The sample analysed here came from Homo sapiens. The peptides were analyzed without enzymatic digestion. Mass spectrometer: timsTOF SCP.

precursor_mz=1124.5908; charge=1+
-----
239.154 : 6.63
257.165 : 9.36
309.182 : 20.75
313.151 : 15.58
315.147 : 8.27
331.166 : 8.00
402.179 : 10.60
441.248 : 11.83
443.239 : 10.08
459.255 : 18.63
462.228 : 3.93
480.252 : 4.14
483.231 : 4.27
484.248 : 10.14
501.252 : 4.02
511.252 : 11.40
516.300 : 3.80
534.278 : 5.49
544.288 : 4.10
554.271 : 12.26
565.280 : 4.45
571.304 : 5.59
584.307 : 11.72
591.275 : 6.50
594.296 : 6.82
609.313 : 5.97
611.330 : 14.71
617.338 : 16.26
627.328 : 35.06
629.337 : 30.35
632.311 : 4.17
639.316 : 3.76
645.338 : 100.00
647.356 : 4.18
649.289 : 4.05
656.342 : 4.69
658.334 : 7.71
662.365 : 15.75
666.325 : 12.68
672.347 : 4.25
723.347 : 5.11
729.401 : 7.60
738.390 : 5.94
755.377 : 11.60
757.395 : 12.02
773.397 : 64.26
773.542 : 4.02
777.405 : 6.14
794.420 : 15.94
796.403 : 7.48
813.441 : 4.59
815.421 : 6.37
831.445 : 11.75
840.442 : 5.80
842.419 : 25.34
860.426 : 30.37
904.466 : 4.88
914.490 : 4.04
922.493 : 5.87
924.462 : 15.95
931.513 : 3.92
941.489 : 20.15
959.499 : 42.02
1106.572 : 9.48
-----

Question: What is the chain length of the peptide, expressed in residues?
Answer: The peptide has 9 residues.

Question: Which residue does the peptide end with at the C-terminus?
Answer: Phenylalanine [F].

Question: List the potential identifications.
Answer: TTQKWQSVF
ID confidence: 99%

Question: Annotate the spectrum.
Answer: 480.252 (y_4), 666.325 (y_5), 794.420 (y_6), 922.493 (y_7), 331.166 (b_3), 459.255 (b_4), 645.338 (b_5), 773.397 (b_6), 860.426 (b_7), 959.499 (b_8), 462.228 (y_4-H2O), 649.289 (y_5-NH3), 777.405 (y_6-NH3), 904.466 (y_7-H2O), 441.248 (b_4-H2O), 627.328 (b_5-H2O), 755.377 (b_6-H2O), 842.419 (b_7-H2O), 941.489 (b_8-H2O), 617.338 (a_5), 931.513 (a_8), 1106.572 (parent-H2O), 257.165 (internal QK), 315.147 (internal WQ), 402.179 (internal WQS), 443.239 (internal QKW), 501.252 (internal WQSV), 544.288 (internal TQKW), 571.304 (internal QKWQ)